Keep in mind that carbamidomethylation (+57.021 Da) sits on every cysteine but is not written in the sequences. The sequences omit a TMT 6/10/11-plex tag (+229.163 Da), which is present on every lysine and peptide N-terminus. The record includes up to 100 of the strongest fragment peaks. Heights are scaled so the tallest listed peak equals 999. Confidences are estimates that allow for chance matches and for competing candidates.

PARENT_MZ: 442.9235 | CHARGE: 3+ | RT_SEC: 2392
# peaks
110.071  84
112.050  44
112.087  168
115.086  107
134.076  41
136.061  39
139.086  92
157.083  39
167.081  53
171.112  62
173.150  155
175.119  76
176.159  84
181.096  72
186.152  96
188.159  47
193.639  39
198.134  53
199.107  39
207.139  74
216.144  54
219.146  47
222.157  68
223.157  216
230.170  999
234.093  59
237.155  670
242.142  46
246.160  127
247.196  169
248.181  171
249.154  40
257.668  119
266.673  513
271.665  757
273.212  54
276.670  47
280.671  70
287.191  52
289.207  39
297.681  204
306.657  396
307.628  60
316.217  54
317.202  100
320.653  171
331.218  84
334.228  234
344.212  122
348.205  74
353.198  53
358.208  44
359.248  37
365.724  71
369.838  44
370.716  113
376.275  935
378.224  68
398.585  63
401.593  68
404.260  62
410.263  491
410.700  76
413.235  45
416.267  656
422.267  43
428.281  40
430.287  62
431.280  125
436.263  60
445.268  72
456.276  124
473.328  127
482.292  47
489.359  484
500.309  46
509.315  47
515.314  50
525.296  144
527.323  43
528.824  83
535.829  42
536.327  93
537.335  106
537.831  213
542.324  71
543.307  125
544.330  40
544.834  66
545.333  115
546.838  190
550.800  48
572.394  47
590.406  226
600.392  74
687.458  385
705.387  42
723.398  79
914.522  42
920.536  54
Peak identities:
m/z 112.09: R-NH3 immonium
m/z 230.17: whole tag
m/z 237.16: b2++
m/z 271.67: b3-H3PO4++
m/z 287.19: y3-NH3++
m/z 289.21: a1
m/z 317.20: b1
m/z 320.65: b3++
m/z 359.25: y1-NH3
m/z 370.72: b5-H3PO4++
m/z 376.28: y1
m/z 410.26: prec-H3PO4+++
m/z 410.70: b5-H2O++
m/z 456.28: b2-NH3
m/z 489.36: y2
m/z 542.32: b3-H3PO4
m/z 572.39: y3-H2O
m/z 590.41: y3
m/z 687.46: y4
Match: SRS(+79.97)PTIK
Confidence: 0.99
Error: +1.0 ppm
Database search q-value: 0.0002
Residues the ladder does not order: none

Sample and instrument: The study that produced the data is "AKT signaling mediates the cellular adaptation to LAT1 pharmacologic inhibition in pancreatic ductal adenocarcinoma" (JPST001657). The biological material was derived from Homo sapiens. Cell lysates digested, labelled with tandem mass tags, phosphopeptides enriched by immobilized metal affinity chromatography (stepwise elution fractions); LC-MS/MS on a Q Exactive with MS2-based TMT quantitation. Digest: trypsin. Acquisition was done on Q Exactive.